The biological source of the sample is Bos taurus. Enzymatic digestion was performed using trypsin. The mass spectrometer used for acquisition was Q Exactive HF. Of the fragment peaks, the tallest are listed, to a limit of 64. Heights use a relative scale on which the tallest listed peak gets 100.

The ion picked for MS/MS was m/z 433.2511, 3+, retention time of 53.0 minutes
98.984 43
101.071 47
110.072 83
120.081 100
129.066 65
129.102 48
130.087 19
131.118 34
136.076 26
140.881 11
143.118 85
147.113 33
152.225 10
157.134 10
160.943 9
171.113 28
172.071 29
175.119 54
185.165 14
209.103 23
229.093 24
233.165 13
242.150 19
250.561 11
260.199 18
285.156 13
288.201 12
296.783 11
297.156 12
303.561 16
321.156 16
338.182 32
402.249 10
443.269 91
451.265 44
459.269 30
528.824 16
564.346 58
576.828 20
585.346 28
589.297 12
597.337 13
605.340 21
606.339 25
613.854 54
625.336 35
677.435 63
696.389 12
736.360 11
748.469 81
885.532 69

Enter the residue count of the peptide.
12 residues in total.

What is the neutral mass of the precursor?
It comes to 1296.731 Da, via (m/z − 1.00728) × 3.

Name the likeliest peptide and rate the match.
AGNGIHAILLYR
Confidence: 0.85

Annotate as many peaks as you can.
y1 175.119, y2 338.182, y3 451.265, y4 564.346, y5 677.435, y6 748.469, y7 885.532, y7++ 443.269, y10++ 585.346, y11++ 613.854, b2 129.066, y2-NH3 321.156, y10-NH3++ 576.828, y11-NH3++ 605.340, a2 101.071, internal GI-CO 143.118, internal GI 171.113, internal GN 172.071, internal HA 209.103, internal GNG 229.093, internal NGI 285.156, imm(H) 110.072, imm(Y) 136.076

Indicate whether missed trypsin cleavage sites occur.
Zero.

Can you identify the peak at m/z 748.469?
For m/z 748.469, the assignment is y6: the last 6 residues (AILLYR), charge 1+.